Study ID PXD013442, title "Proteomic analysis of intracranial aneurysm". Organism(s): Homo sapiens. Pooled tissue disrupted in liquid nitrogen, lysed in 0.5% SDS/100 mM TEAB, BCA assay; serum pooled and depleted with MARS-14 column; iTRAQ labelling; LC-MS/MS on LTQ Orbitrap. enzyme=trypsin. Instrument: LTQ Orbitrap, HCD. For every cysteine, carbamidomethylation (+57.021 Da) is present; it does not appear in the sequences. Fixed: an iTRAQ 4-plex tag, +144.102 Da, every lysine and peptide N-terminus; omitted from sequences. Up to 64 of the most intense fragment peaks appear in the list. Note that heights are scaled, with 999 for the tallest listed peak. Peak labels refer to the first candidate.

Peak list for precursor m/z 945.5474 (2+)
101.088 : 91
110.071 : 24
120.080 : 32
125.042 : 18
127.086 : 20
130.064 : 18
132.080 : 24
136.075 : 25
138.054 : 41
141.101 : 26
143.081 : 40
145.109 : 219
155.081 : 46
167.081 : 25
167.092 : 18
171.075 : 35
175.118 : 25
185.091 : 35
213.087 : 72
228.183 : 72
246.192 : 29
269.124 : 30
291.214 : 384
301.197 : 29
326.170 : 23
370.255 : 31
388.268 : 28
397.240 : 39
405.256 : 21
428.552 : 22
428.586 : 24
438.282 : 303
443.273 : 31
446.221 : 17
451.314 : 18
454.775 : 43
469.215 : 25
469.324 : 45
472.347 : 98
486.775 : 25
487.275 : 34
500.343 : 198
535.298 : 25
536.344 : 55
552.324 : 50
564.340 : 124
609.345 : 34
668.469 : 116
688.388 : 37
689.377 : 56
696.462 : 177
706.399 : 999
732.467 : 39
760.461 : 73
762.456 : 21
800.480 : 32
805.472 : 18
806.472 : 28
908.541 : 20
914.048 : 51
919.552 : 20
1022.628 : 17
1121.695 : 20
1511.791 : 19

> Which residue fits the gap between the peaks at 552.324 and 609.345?
Observed 57.021, residue mass 57.021, matched to glycine (G).

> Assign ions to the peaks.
{"291.21": "y1 +K", "438.28": "y2 +F", "552.32": "y3 +N", "609.35": "y4 +G", "706.40": "y5 +P", "805.47": "y6 +V", "564.34": "b2 +M[+15.9949]K", "760.46": "b4 +PV", "486.78": "b6^2 +PD", "535.30": "y3-NH3", "689.38": "y5-NH3", "500.34": "b2-CH4SO", "696.46": "b4-CH4SO", "908.54": "b6-CH4SO", "536.34": "a2", "732.47": "a4", "127.09": "internal PG-CO", "155.08": "internal PG", "185.09": "internal PD-CO", "213.09": "internal PD", "269.12": "internal PGN", "326.17": "internal PDL", "370.26": "internal KP", "469.32": "internal KPV", "120.08": "imm. F", "145.11": "intact tag"}

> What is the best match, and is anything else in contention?
  M[+15.9949]KPVPDLVPGNFK (0.99)

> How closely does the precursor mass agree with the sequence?
The calculated m/z equals 945.5478; accordingly, the error equals -0.4 ppm.

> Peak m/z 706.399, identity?
m/z 706.399 is y5: the last 5 residues (PGNFK), charge 1+.

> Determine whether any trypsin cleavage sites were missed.
Missed cleavages: none.